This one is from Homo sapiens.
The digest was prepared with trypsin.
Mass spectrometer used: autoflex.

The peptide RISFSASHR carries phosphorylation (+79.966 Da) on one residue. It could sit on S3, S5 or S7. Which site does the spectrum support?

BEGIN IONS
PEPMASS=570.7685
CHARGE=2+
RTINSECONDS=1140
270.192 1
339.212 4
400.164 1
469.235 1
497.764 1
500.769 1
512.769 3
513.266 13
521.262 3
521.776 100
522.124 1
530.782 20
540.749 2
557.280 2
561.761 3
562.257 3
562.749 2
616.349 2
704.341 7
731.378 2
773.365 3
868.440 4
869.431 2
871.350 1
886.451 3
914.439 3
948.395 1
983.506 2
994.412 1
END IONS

Localized to S3: RIS[+79.9663]FSASHR. When tested against y5+ at 557.280 and y6+ at 704.341, the placement at S3 holds and the placement at S5 does not. Compatible with y5+ at 557.280 and y6+ at 704.341: S3. Not compatible: S7.

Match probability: 0.99
Peaks accounted for: 557.280 y5+; 704.341 y6+; 871.350 y7+; 270.192 b2+; 773.365 y7-H3PO4+; 886.451 y8-H3PO4+; 339.212 b3-H3PO4+; 731.378 b7-H3PO4+; 868.440 b8-H3PO4+; 948.395 b8-H2O+; 521.776 parent-H3PO4++; 561.761 parent-H2O++; 562.257 parent-NH3++